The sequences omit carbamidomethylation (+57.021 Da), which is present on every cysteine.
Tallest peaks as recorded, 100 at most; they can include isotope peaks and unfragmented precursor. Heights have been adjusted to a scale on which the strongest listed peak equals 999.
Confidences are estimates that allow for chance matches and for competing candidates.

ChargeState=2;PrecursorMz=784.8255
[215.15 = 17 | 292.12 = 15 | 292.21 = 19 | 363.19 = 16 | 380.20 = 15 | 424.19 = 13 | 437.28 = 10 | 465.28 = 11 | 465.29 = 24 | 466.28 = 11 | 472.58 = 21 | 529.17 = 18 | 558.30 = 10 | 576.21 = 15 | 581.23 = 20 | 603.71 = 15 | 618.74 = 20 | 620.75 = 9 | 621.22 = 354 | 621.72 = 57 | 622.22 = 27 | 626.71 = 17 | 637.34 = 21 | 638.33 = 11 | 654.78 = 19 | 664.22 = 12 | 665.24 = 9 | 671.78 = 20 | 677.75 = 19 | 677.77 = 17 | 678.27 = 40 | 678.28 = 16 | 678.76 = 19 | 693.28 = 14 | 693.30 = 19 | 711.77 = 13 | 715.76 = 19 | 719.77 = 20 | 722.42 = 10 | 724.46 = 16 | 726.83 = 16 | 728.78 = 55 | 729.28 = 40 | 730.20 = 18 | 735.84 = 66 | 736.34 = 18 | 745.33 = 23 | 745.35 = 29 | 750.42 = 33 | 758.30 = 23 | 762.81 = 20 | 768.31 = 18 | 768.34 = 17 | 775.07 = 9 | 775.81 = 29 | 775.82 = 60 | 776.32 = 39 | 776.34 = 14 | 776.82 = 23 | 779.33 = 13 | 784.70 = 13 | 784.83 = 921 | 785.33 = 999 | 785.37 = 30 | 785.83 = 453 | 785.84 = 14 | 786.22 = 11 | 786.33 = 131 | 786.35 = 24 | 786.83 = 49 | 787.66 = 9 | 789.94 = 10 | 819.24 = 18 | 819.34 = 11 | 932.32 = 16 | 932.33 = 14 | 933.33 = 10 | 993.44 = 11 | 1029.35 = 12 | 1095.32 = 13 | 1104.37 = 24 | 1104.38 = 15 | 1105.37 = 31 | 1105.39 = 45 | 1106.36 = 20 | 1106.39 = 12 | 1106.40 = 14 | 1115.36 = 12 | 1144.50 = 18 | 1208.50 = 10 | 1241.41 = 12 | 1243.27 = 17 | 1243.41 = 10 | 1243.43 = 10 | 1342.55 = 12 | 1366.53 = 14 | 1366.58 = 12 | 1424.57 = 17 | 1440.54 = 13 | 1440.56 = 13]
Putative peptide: LTIHGDLY[Phospho]Y[Phospho]EGK - 99%
Molecular formula: C65H99N15O26P2
Precursor error: +0.2 ppm
Matched intensity: 74%
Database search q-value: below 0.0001
Species: Homo sapiens
Order taken from the database: L1-T2, G5-D6, E10-G11
Peaks accounted for: 437.28 = a4 | 465.28 = b4 | 529.17 = internal GDLY[Phospho] | 576.21 = y4 | 618.74 = b9++ | 621.22 = y9++ | 621.72 = y9++ isotope | 622.22 = y9++ 2nd isotope | 637.34 = b6 | 677.77 = y10++ | 678.28 = y10++ isotope | 711.77 = b11++ | 719.77 = y11-NH3++ | 722.42 = a7 | 735.84 = parent-H3PO4++ | 736.34 = parent-H3PO4++ isotope | 750.42 = b7 | 775.82 = parent-H2O++ | 776.32 = parent-H2O++ isotope | 776.82 = parent-H2O++ 2nd isotope | 784.83 = parent++ | 785.33 = parent++ isotope | 785.83 = parent++ 2nd isotope | 786.33 = parent++ 3rd isotope | 819.24 = y5 | 932.32 = y6 | 933.33 = y6 isotope | 993.44 = b8 | 1029.35 = y7-H2O | 1104.37 = y8 | 1105.37 = y8 isotope | 1106.36 = y8 2nd isotope | 1241.41 = y9

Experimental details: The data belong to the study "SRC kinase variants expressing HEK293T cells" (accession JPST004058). Sample origin: Homo sapiens. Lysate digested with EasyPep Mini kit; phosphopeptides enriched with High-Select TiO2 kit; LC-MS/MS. Conditions of this sample: strain: HEK293T; material: cell lysate; extract: TiO2 phosphopeptide enrichment. The enzyme used for digestion was trypsin.